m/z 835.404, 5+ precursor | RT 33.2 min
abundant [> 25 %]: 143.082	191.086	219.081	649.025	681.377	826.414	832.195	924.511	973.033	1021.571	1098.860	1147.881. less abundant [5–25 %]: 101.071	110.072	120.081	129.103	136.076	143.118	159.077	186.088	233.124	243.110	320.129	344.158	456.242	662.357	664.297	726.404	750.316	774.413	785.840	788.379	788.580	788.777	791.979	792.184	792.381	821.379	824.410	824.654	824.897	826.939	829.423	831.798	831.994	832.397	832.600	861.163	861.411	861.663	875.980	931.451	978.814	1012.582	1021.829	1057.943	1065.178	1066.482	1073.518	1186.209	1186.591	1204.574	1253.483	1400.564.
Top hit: SMTGGQGLFTMEFDHYEEAPPPVAEKVIAEHAKERAEA [90%]
PTMs: none
Elemental formula: C183H278N48O60S2
Share of listed intensity explained: 63%
Bonds covered: 13 of 37
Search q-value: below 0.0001
Organism: Nitratidesulfovibrio vulgaris
Measured neutral mass: 4171.984 Da
Explained peaks: 774.413 -> y7+ | 456.242 -> y8++ | 662.357 -> y12++ | 726.404 -> y13++ | 875.980 -> y16++ | 924.511 -> y17++ | 973.033 -> y18++ | 649.025 -> y18+++ | 1021.571 -> y19++ | 681.377 -> y19+++ | 1065.178 -> y28+++ | 1098.860 -> y29+++ | 1147.881 -> y30+++ | 219.081 -> b2+ | 320.129 -> b3+ | 1057.943 -> b19-NH3++ | 191.086 -> a2+ | 831.798 -> p-H2O^5 | 831.994 -> p-NH3^5 | 159.077 -> internal-TG | 186.088 -> internal-GQ | 243.110 -> internal-GGQ | 344.158 -> internal-TGGQ | 101.071 -> immonium Q | 110.072 -> immonium H | 120.081 -> immonium F | 136.076 -> immonium Y | 832.195 -> p-NH3^5 M+1 | 832.397 -> p-NH3^5 M+2 | 832.600 -> p-NH3^5 M+3

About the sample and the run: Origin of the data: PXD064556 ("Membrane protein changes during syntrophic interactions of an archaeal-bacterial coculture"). Species listed for the study: Nitratidesulfovibrio vulgaris str. Hildenborough and Methanococcus maripaludis S2. Stationary-phase cells pelleted, washed, sonicated in Tris; 100 µg protein reduced, alkylated and trypsin-digested by protein aggregation capture; peptides analysed by EASY nanoLC1000 with Orbitrap Exploris 480 MS/MS, label-free. Conditions of this sample: material: whole cells; medium: CCMA medium, anaerobic, 37 °C; time: stationary phase. enzyme=trypsin. Fragmentation was carried out by HCD, with Orbitrap Exploris 480 as the instrument.